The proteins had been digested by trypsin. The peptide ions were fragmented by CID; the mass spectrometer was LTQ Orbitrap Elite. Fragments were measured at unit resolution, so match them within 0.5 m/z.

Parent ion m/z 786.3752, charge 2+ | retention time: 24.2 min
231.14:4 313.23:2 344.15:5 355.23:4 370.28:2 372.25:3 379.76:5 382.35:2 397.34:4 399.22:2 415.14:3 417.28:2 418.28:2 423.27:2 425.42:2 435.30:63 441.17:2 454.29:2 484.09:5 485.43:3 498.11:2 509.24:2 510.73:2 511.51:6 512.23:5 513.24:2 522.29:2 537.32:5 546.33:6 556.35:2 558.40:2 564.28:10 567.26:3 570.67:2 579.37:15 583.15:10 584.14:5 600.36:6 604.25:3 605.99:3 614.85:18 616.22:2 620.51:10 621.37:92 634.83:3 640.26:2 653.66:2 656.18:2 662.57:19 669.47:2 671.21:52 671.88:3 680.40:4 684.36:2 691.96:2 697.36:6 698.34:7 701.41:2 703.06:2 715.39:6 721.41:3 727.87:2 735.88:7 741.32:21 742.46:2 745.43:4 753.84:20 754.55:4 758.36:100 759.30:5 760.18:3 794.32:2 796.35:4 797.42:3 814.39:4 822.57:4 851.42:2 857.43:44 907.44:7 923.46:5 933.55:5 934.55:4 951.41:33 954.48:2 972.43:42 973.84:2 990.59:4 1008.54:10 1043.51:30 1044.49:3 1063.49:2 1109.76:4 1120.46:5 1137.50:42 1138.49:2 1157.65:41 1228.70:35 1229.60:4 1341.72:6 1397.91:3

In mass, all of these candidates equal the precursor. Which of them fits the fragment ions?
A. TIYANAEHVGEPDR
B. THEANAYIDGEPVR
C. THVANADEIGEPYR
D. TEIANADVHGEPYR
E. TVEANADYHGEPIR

Option D. The number of matched b and y ions is 3 for A, 5 for B, 9 for C, 25 for D and 4 for E.

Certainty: 0.99
Annotation: b(2) 231.14 | b(3) 344.15 | b(4)-H2O 397.34 | y(3)-H2O 417.28 | y(3)-NH3 418.28 | y(3) 435.30 | b(5)-NH3 512.23 | y(4)-H2O 546.33 | y(4) 564.28 | y(10)^2+ 579.37 | b(6)-NH3 583.15 | b(6) 600.36 | y(11)^2+ 614.85 | y(5) 621.37 | y(12)-H2O^2+ 662.57 | y(12)^2+ 671.21 | b(7)-H2O 697.36 | b(7)-NH3 698.34 | b(7) 715.39 | y(6)-NH3 741.32 | y(6)-NH3 13C 742.46 | y(6) 758.36 | y(6) 13C 759.30 | b(8)-H2O 796.35 | b(8) 814.39 | y(7) 857.43 | a(9) 923.46 | b(9)-H2O 933.55 | b(9) 951.41 | y(8)-H2O 954.48 | y(8) 972.43 | b(10)-H2O 990.59 | b(10) 1008.54 | y(9) 1043.51 | y(9) 13C 1044.49 | b(11)-NH3 1120.46 | b(11) 1137.50 | b(11) 13C 1138.49 | y(10) 1157.65 | y(11) 1228.70 | y(11) 13C 1229.60 | y(12) 1341.72